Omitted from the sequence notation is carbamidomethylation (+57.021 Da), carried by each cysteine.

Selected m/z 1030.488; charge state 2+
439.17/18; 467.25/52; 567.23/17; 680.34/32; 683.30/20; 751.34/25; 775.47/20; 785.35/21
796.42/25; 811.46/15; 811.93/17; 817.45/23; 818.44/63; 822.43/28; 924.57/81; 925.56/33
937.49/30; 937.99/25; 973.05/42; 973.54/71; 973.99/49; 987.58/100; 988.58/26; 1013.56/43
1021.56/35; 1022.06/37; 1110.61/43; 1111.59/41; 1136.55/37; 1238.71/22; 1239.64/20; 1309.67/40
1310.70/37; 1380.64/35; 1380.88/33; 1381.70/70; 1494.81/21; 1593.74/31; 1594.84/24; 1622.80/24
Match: DAHDQIAAQADKLTDYER
How sure: very strong
Theoretical neutral mass: 2058.9607 Da | Taxon: Acidithiobacillus caldus
Peak identities: [(924.57, "y7+"), (467.25, "y3+"), (1110.61, "y9+"), (973.05, "y17++"), (1309.67, "y11+"), (1310.70, "y11+ isotope"), (1136.55, "b11+"), (1380.64, "y12+"), (925.56, "y7+ isotope"), (680.34, "b6+"), (1593.74, "b15+"), (937.49, "y16++"), (822.43, "b8+"), (796.42, "y6+"), (751.34, "b7+"), (1594.84, "b15+ isotope"), (1238.71, "y10+"), (1239.64, "y10+ isotope"), (683.30, "y5+"), (439.17, "b4+"), (567.23, "b5+"), (811.46, "y14++")]

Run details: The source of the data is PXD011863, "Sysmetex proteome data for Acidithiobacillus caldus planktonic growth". The sample derives from Acidithiobacillus caldus. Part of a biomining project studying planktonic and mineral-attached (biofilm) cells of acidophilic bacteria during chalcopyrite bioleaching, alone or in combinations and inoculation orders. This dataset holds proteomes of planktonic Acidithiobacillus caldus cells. The digest was prepared with trypsin. The spectra were recorded on LTQ Orbitrap Elite. Expect fragment mass errors of up to 0.5 m/z.